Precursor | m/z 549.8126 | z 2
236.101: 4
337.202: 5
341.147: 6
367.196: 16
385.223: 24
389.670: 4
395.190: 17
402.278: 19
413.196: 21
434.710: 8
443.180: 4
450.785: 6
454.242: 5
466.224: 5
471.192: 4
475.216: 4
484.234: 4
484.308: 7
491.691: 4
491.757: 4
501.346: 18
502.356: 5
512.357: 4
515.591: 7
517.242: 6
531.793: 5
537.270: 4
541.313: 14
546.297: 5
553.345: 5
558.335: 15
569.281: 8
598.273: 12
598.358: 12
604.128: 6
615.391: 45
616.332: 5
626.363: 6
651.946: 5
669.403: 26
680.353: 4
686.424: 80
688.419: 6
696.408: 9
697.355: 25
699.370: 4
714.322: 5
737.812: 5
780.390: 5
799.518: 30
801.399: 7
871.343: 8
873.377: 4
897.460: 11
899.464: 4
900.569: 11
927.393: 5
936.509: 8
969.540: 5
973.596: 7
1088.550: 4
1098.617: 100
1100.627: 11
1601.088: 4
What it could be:
1. [-17.0265]-QSTIANVVRK [99%]
Mods: cyclisation to pyroglutamate on the N-terminus
Molecular formula: C47H83N15O15
Calculated mass: 1097.6193 Da
Bonds covered: 6 of 9
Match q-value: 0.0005
Order not shown by the fragments: Q1-S2, V8-K10
Fragment annotation: 395.190: b4-H2O | 402.278: y3 | 413.196: b4 | 450.785: y8²⁺ | 466.224: b5-H2O | 484.234: b5 | 501.346: y4 | 541.313: prec-NH3²⁺ | 598.273: b6 | 598.358: y5-NH3 | 615.391: y5 | 669.403: y6-NH3 | 686.424: y6 | 697.355: b7 | 799.518: y7 | 900.569: y8 | 1098.617: prec

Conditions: Digestion protease: trypsin. Instrument = timsTOF Pro.